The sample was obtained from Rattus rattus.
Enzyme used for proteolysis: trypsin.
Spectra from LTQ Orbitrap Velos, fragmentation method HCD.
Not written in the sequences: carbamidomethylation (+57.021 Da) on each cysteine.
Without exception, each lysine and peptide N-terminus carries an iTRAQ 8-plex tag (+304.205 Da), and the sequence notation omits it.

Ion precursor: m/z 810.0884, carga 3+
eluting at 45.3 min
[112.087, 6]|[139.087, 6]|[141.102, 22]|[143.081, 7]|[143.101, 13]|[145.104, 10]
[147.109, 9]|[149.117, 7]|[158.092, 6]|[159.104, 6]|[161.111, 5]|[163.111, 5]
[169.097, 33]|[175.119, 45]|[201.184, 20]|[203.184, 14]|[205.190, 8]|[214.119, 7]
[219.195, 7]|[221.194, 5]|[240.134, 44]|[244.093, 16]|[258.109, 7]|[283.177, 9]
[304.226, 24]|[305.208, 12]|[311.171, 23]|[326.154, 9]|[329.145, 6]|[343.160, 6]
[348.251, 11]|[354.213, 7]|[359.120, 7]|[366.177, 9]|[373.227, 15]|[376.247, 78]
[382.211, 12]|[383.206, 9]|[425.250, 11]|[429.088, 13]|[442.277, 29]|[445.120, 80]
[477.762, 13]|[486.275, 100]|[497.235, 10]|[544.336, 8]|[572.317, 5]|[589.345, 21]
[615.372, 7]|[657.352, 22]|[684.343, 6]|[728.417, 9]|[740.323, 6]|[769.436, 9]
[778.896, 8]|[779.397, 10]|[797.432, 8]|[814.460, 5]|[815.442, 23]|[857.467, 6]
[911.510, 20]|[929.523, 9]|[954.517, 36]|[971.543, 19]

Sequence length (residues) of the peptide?
Length: 21 residues.

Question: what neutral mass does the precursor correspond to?
2427.243 Da; that is (m/z − 1.00728) times 3.

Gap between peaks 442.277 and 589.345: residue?
A gap of 147.068 fits phenylalanine (F), residue mass 147.068.

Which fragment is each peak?
  486.275 y8^2
  376.247 b1
  175.119 y1
  240.134 int. PAA
  954.517 y8-NH3
  169.097 int. PA
  442.277 y4
  311.171 int. PAAA
  657.352 y11^2
  141.102 int. PA-CO
  589.345 y5
  971.543 y8
  244.093 int. QD
  373.227 y6^2
  477.762 y8-NH3^2
  305.208 whole tag
  382.211 int. PAAAA
  425.250 y4-NH3
  348.251 a1
  779.397 y14^2 M+1
  497.235 int. PAAAAD
  383.206 int. PER
  728.417 y6-NH3
  778.896 y14^2
  544.336 b3
  214.119 int. AAA
  143.081 int. AA
  615.372 b4
  258.109 int. AAD
  359.120 int. DAGD
  684.343 int. PERFPG
  158.092 y1-NH3
  112.087 imm. R-NH3
  857.467 y7-NH3
  329.145 int. AAAD
  343.160 int. DVQ
  572.317 y5-NH3

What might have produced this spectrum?
APAAAADAGDVQDPERFPGLR
Reliability: very high